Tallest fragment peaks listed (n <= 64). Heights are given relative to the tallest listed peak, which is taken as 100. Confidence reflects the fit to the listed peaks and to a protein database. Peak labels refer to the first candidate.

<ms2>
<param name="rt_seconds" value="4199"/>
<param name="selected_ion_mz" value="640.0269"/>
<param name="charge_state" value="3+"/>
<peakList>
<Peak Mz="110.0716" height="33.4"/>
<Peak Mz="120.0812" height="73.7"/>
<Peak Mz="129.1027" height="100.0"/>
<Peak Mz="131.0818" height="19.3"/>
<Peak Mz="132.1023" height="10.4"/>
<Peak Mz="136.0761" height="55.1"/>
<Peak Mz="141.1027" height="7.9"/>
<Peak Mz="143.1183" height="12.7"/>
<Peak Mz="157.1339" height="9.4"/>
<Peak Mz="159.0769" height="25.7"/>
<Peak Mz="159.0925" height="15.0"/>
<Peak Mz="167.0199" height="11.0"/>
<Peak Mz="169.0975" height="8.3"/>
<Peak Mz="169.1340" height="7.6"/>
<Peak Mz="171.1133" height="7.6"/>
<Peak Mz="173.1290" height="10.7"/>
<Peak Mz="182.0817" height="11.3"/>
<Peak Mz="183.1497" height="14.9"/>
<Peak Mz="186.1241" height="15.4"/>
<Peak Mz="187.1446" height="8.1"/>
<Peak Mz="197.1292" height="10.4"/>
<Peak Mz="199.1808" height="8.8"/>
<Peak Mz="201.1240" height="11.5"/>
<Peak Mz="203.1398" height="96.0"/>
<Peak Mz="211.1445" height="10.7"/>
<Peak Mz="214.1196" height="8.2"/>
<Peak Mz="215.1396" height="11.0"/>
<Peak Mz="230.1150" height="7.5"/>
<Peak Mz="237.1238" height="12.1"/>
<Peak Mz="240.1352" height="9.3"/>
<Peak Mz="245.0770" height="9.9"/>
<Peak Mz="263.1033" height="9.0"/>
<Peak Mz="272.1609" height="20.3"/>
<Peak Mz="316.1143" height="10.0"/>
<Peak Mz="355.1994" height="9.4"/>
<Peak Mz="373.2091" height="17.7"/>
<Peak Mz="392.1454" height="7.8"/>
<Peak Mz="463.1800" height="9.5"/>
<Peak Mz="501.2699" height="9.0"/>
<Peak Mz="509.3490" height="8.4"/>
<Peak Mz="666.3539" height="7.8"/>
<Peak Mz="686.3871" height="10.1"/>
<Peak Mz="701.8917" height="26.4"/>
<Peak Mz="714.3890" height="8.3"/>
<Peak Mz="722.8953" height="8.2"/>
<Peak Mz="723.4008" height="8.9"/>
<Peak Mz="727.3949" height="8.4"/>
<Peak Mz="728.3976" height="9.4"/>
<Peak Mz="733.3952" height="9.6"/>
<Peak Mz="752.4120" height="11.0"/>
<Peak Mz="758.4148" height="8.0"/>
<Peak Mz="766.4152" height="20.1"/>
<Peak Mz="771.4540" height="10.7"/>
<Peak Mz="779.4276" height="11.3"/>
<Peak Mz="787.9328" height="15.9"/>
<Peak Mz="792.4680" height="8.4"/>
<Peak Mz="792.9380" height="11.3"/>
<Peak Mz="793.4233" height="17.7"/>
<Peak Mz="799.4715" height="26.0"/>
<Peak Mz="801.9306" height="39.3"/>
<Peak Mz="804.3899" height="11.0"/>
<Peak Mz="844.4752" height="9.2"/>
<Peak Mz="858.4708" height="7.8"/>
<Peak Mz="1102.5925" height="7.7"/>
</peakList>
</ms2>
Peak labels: 120.0812 is imm(F); 131.0818 is a2; 143.1183 is internal GL-CO; 159.0769 is b2; 171.1133 is internal GL; 186.1241 is internal KG; 187.1446 is internal LT-CO; 197.1292 is internal LT-H2O; 203.1398 is y2; 214.1196 is internal NV; 215.1396 is internal LT; 230.1150 is internal TQ; 245.0770 is internal DE; 263.1033 is internal FD; 272.1609 is b3; 316.1143 is internal DEA; 355.1994 is b4-H2O; 373.2091 is b4; 392.1454 is internal FDE; 501.2699 is b5; 686.3871 is b7; 701.8917 is b13++; 766.4152 is b14++; 793.4233 is b15-NH3++; 799.4715 is b8; 801.9306 is b15++; 858.4708 is b16++; 1102.5925 is y10-NH3
Peptide: SALTQKGLKNVFDEAILA [secure, 99%]
Mods: none
Molecular formula: C86H144N22O27
Calculated mass: 1917.0571 Da
Explained intensity: 51%
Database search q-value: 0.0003
Source protein: Cell division control protein 42 homolog (CDC42, P60953)
Position in protein: 158-175
Neutral mass: 1917.059 Da
Stretches of unproven order: S1-A2, K6-G7, K9-D13, L17-A18

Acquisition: The study covers Escherichia coli and Homo sapiens. Conditions of this sample: strain: A549; material: cells. Sample preparation did not include digestion with a protease. Note that the data were acquired on Orbitrap Exploris 480 with HCD fragmentation.